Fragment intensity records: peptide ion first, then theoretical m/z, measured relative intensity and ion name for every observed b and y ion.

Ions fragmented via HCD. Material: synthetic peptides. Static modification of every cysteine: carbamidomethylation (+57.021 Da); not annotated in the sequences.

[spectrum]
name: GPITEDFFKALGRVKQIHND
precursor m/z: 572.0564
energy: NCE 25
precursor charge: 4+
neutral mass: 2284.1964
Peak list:
picco 155.081 int. 20 = b2
picco 248.088 int. 2 = y2
picco 268.166 int. 7 = b3
picco 369.213 int. 1 = b4
picco 533.791 int. 3 = y9(2+)
picco 558.314 int. 15 = y14(3+)
picco 596.657 int. 3 = y15(3+)
picco 625.852 int. 5 = y11(2+)
picco 634.360 int. 3 = b17(3+)
picco 639.671 int. 14 = y16(3+)
picco 673.353 int. 100 = y17(3+)
picco 680.046 int. 2 = b18(3+)
picco 689.899 int. 1 = y12(2+)
picco 711.048 int. 59 = y18(3+)
picco 763.434 int. 1 = y13(2+)
picco 894.494 int. 2 = b16(2+)

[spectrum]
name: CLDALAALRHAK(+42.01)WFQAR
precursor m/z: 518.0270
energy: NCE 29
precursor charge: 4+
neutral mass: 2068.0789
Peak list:
picco 175.119 int. 3 = y1
picco 246.156 int. 5 = y2
picco 274.122 int. 9 = b2
picco 374.215 int. 14 = y3
picco 389.149 int. 6 = b3
picco 439.238 int. 3 = y6(2+)
picco 454.915 int. 6 = b12(3+)
picco 460.186 int. 6 = b4
picco 474.756 int. 2 = y7(2+)
picco 475.934 int. 5 = y11(3+)
picco 499.613 int. 13 = y12(3+)
picco 521.283 int. 23 = y4
picco 537.307 int. 21 = y13(3+)
picco 560.986 int. 26 = y14(3+)
picco 599.329 int. 100 = y15(3+)
picco 621.336 int. 10 = y9(2+)
picco 637.023 int. 13 = y16(3+)
picco 677.878 int. 23 = y10(2+)
picco 681.869 int. 8 = b12(2+)
picco 707.362 int. 26 = y5
picco 713.397 int. 49 = y11(2+)
picco 748.915 int. 84 = y12(2+)
picco 805.457 int. 18 = y13(2+)
picco 840.976 int. 8 = y14(2+)
picco 877.468 int. 5 = y6
picco 898.489 int. 9 = y15(2+)
picco 948.505 int. 2 = y7

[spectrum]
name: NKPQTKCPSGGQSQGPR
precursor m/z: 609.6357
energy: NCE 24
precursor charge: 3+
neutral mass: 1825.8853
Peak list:
picco 243.145 int. 12 = b2
picco 429.219 int. 3 = b7(2+)
picco 485.739 int. 7 = y10(2+)
picco 521.261 int. 2 = b9(2+)
picco 544.284 int. 1 = y5
picco 565.754 int. 3 = y11(2+)
picco 680.325 int. 2 = y13(2+)
picco 697.399 int. 2 = b6
picco 744.355 int. 1 = y14(2+)
picco 786.385 int. 3 = y8
picco 792.881 int. 100 = y15(2+)
picco 857.430 int. 1 = b7
picco 970.470 int. 5 = y10

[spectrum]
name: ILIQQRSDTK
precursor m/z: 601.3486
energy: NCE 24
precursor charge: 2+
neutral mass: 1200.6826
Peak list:
picco 147.113 int. 10 = y1
picco 227.175 int. 33 = b2
picco 248.160 int. 100 = y2
picco 340.259 int. 5 = b3
picco 363.187 int. 1 = y3
picco 431.723 int. 6 = y7(2+)
picco 450.219 int. 3 = y4
picco 468.318 int. 2 = b4
picco 477.772 int. 1 = b8(2+)
picco 488.265 int. 44 = y8(2+)
picco 528.296 int. 2 = b9(2+)
picco 544.807 int. 22 = y9(2+)
picco 596.377 int. 1 = b5
picco 606.321 int. 5 = y5
picco 734.379 int. 8 = y6
picco 752.478 int. 2 = b6
picco 839.510 int. 1 = b7
picco 862.438 int. 21 = y7
picco 954.537 int. 85 = b8
picco 975.522 int. 25 = y8
picco 1055.584 int. 9 = b9
picco 1088.606 int. 3 = y9

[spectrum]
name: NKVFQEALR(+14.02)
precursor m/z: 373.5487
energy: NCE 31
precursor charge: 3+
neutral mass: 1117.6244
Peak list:
picco 189.135 int. 69 = y1
picco 243.145 int. 14 = b2
picco 302.219 int. 35 = y2
picco 342.214 int. 24 = b3
picco 373.256 int. 100 = y3
picco 489.282 int. 11 = b4
picco 502.298 int. 38 = y4
picco 617.341 int. 2 = b5
picco 630.357 int. 4 = y5
picco 777.425 int. 5 = y6

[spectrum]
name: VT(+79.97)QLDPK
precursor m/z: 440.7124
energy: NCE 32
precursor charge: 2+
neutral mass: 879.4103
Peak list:
picco 147.113 int. 14 = y1
picco 244.166 int. 100 = y2
picco 281.090 int. 1 = b2
picco 359.193 int. 2 = y3
picco 472.277 int. 4 = y4
picco 600.335 int. 4 = y5

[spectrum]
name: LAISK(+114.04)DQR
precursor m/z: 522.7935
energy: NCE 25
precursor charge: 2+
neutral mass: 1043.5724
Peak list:
picco 175.119 int. 12 = y1
picco 185.128 int. 43 = b2
picco 298.213 int. 11 = b3
picco 303.178 int. 35 = y2
picco 374.191 int. 8 = y5(2+)
picco 418.204 int. 15 = y3
picco 430.733 int. 100 = y6(2+)
picco 466.251 int. 39 = y7(2+)
picco 660.342 int. 14 = y4
picco 742.409 int. 28 = b6
picco 747.374 int. 100 = y5
picco 860.458 int. 64 = y6
picco 931.496 int. 11 = y7

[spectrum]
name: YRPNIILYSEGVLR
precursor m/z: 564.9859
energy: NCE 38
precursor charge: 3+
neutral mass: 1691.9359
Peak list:
picco 175.119 int. 35 = y1
picco 266.137 int. 1 = b4(2+)
picco 288.203 int. 8 = y2
picco 320.172 int. 11 = b2
picco 322.679 int. 6 = b5(2+)
picco 379.221 int. 4 = b6(2+)
picco 387.271 int. 4 = y3
picco 435.763 int. 2 = b7(2+)
picco 444.293 int. 51 = y4
picco 531.267 int. 47 = b4
picco 573.336 int. 27 = y5
picco 625.332 int. 3 = b10(2+)
picco 644.352 int. 100 = b5
picco 660.367 int. 73 = y6
picco 757.436 int. 52 = b6
picco 823.431 int. 65 = y7
picco 870.520 int. 27 = b7
picco 936.515 int. 48 = y8
picco 1033.583 int. 3 = b8
picco 1049.599 int. 2 = y9

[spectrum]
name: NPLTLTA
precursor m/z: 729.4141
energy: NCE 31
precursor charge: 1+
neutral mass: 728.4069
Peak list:
picco 191.103 int. 14 = y2
picco 212.103 int. 55 = b2
picco 325.187 int. 100 = b3
picco 426.235 int. 62 = b4
picco 539.319 int. 7 = b5
picco 615.371 int. 9 = y6
picco 640.366 int. 7 = b6